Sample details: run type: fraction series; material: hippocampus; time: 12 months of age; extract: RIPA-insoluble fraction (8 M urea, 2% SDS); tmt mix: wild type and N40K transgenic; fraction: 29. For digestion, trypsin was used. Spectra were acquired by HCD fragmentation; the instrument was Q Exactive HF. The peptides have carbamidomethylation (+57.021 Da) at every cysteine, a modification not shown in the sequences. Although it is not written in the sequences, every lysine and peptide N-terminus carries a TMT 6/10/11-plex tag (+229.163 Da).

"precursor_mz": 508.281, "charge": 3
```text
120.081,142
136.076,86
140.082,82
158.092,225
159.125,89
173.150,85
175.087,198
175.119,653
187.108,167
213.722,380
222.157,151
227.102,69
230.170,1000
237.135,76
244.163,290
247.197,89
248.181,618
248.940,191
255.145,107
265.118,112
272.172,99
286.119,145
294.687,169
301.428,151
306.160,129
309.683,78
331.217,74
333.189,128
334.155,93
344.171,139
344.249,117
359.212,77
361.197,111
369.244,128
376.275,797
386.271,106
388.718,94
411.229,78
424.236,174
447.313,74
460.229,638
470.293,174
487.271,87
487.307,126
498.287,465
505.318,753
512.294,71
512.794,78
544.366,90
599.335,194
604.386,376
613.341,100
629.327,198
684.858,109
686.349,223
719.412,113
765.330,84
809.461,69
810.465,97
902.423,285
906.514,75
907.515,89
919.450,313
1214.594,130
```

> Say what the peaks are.
ion	m/z
cleaved tag	230.170
y1	376.275
y2	505.318
b6++	460.229
b2-NH3	498.287
y3	604.386
b6	919.450
b6-NH3	902.423
b4-NH3	686.349
b3-NH3	629.327
y2-H2O	487.307
y4	719.412
b1	386.271

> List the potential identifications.
REMGTDVEK (very strong, 99%)
Likely interfering peptide: TREPPVNVQPR, 3+, precursor 507.96. Ions: y1 175.119, y2 272.172, y5 613.341, y7 809.461, b5 810.465, y8 906.514